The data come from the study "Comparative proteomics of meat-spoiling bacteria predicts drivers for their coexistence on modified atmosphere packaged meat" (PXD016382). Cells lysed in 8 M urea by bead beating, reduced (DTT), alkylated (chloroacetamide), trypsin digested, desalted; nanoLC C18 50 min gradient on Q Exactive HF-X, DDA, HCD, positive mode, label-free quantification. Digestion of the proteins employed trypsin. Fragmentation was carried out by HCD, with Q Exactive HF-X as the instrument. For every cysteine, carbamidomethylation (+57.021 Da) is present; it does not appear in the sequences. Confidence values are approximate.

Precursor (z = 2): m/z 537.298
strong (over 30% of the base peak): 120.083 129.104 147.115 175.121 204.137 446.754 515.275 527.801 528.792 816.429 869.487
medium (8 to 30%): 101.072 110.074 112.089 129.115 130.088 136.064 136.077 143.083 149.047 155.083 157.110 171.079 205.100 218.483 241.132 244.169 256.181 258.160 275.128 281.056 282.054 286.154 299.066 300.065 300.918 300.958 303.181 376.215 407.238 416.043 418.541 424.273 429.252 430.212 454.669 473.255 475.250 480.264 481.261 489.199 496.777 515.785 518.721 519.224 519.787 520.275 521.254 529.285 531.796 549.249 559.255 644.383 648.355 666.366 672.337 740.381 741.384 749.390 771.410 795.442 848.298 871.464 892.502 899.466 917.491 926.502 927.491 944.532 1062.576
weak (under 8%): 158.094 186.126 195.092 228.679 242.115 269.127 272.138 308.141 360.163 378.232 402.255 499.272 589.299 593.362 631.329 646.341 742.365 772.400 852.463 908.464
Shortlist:
- TRGDELVQR (confidence 0.99)
Calculated monoisotopic mass: 1072.5625 Da
Explained intensity: 27%
Backbone bonds with an ion: 6 of 8
Protein: Ribosomal RNA small subunit methyltransferase I (rsmI, A0A1D2LGR4)
Position in protein: 73-81
Observed mass: 1072.581 Da
Stretches of unproven order: T1-R2, G3-D4
Peak identities: 101.072 (immonium Q), 112.089 (immonium R-NH3), 129.115 (immonium R), 157.110 (y1-H2O), 158.094 (y1-NH3), 175.121 (y1), 241.132 (b2-NH3), 258.160 (b2), 286.154 (y2-NH3), 303.181 (y2), 402.255 (y3), 430.212 (b4), 528.792 (precursor-NH3(2+)), 559.255 (b5), 644.383 (y5), 672.337 (b6), 741.384 (y6-H2O), 771.410 (b7), 816.429 (y7), 899.466 (b8)